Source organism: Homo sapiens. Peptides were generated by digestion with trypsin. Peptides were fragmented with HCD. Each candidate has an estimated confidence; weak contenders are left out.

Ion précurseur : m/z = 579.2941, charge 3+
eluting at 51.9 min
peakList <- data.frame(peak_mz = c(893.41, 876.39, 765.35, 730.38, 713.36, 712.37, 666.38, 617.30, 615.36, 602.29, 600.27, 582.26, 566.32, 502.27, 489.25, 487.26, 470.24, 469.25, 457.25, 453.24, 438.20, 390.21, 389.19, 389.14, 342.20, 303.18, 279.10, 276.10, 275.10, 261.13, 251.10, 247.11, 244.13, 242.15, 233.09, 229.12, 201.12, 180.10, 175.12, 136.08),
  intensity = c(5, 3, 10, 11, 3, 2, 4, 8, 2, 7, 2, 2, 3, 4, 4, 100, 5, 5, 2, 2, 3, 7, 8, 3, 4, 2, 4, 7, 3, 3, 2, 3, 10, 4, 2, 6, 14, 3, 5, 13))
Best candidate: DLLM(+15.99)QLLQYDPSQR (0.99)
Chemical formula: C75H122N20O25S | Calculated mass: 1734.8611 Da | Mass error: -0.3 ppm | Bonds covered: 11 of 13 | Measured neutral mass: 1734.860 Da | Order not fixed by the main ion series: D1-L2, M4-Q5
Matched peaks: 136.08 (imm(Y)), 175.12 (y1), 201.12 (a2), 229.12 (b2), 242.15 (internal-QL), 244.13 (y4++), 251.10 (internal-YD-CO), 261.13 (internal-LM(+15.99)), 276.10 (internal-M(+15.99)Q), 279.10 (internal-YD), 303.18 (y2), 342.20 (b3), 389.19 (internal-LM(+15.99)Q), 390.21 (y3), 438.20 (y7-H2O++), 469.25 (y4-H2O), 470.24 (y4-NH3), 487.26 (y4), 502.27 (internal-LLM(+15.99)Q), 600.27 (b5-NH3), 602.29 (y5), 617.30 (b5), 666.38 (b6-CH4SO), 712.37 (b6-H2O), 713.36 (b6-NH3), 730.38 (b6), 765.35 (y6), 876.39 (y7-NH3), 893.41 (y7)